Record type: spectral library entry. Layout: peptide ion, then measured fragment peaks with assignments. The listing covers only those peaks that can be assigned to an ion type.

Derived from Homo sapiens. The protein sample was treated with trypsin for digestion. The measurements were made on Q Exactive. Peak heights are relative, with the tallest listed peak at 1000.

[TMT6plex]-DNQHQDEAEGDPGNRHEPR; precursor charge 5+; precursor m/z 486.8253
[110.071,629] [imm. H]
[112.087,114] [imm. R-NH3]
[155.081,59] [int PG]
[157.108,53] [y1-H2O]
[158.092,116] [y1-NH3]
[175.119,558] [y1]
[213.087,48] [int DP]
[230.170,150] [cleaved tag]
[244.093,77] [int QD]
[254.160,48] [y2-H2O]
[255.145,153] [y2-NH3]
[269.124,65] [int PGN]
[272.171,1000] [y2]
[321.502,71] [y8+++]
[345.197,155] [b1]
[362.682,174] [b4++]
[373.136,54] [int QDE]
[383.203,65] [y3-H2O]
[418.198,48] [b5-NH3++]
[425.226,140] [int PGNR]
[426.711,205] [b5++]
[431.244,49] [a2]
[433.223,195] [y7++]
[459.240,161] [b2]
[473.236,109] [y8-NH3++]
[475.712,170] [b6-NH3++]
[481.749,562] [y8++]
[484.225,599] [b6++]
[538.274,115] [y4]
[540.234,82] [b7-NH3++]
[548.746,326] [b7++]
[559.304,215] [a3]
[562.284,98] [int PGNRH]
[584.265,109] [b8++]
[587.298,580] [b3]
[691.327,279] [int PGNRHE]
[696.362,125] [a4]
[724.357,309] [b4]
Est. probability: 0.99

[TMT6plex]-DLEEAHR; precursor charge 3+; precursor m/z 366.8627
[110.071,481] [imm. H]
[112.087,74] [imm. R-NH3]
[156.592,110] [y2++]
[158.092,159] [y1-NH3]
[175.119,695] [y1]
[230.170,492] [cleaved tag]
[295.150,65] [y2-NH3]
[312.177,151] [y2]
[345.196,1000] [b1]
[383.214,193] [y3]
[430.285,248] [a2]
[458.280,333] [b2]
[494.246,56] [y4-H2O]
[512.256,105] [y4]
[559.328,123] [a3]
[587.322,198] [b3]
Est. probability: 0.99